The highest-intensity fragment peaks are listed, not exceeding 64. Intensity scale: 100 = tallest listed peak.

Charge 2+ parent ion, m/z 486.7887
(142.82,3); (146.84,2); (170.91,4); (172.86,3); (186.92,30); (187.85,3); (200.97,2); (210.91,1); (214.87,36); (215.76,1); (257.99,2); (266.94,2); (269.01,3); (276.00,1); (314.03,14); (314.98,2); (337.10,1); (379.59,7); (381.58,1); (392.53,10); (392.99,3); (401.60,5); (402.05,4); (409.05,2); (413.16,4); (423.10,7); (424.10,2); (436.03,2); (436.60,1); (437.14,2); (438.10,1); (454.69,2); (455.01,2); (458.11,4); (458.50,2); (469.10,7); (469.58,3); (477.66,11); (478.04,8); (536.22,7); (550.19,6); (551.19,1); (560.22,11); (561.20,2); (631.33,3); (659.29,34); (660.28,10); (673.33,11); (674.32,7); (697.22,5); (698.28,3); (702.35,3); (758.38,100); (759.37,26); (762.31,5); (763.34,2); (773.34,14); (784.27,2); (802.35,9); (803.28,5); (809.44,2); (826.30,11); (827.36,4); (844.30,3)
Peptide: TLVVDNALK
Confidence: 0.95
Modifications: none | Precursor mass error: -2.4 ppm | Intensity explained: 61% | Bonds covered: 4 of 8 | Measured neutral mass: 971.563 Da
Identified fragments: 560.22 y(5)+, 659.29 y(6)+, 758.38 y(7)+, 379.59 y(7)++, 214.87 b(2)+, 314.03 b(3)+, 413.16 b(4)+, 826.30 b(8)+, 186.92 a(2)+, 477.66 precursor-H2O++, 561.20 y(5)+ isotope, 660.28 y(6)+ isotope, 759.37 y(7)+ isotope, 827.36 b(8)+ isotope

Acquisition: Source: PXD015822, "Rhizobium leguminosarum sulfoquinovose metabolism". Species of origin: Rhizobium cf. leguminosarum. Digestion enzyme: trypsin. Acquisition: CID on LTQ Orbitrap Elite. The fragment scans are low resolution (about ±0.5 m/z).